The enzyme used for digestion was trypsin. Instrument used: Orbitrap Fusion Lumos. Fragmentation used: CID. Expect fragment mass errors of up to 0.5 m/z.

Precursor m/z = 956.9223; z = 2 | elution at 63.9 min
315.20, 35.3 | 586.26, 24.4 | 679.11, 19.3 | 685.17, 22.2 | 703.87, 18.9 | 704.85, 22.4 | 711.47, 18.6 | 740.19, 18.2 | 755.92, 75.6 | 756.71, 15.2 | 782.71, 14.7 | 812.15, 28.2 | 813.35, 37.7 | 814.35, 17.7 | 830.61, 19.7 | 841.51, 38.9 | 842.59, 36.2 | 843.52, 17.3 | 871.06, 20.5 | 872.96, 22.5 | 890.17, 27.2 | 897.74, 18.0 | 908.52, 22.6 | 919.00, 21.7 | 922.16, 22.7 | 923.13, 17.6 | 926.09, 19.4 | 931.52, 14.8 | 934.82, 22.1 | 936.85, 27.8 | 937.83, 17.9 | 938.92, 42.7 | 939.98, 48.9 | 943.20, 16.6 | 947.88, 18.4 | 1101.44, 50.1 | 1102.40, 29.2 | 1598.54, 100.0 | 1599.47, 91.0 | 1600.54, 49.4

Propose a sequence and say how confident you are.
TADDYMDMEGVVRDPAK
Reliability: 0.99

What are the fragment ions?
315.20 y3; 586.26 y5; 679.11 b6-18; 685.17 y6; 755.92 y13(2+); 812.15 b7; 813.35 y14(2+); 841.51 y8; 871.06 y15(2+); 943.20 b8; 947.88 p-18(2+); 1101.44 y10; 1102.40 y10 M+1; 1598.54 b14; 1599.47 b14 M+1

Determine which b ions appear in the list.
b7, b8 and b14.

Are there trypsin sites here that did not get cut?
The number of missed sites is 1: after R13.

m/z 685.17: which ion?
That peak, m/z 685.17, is y6: the last 6 residues (VRDPAK), charge 1+.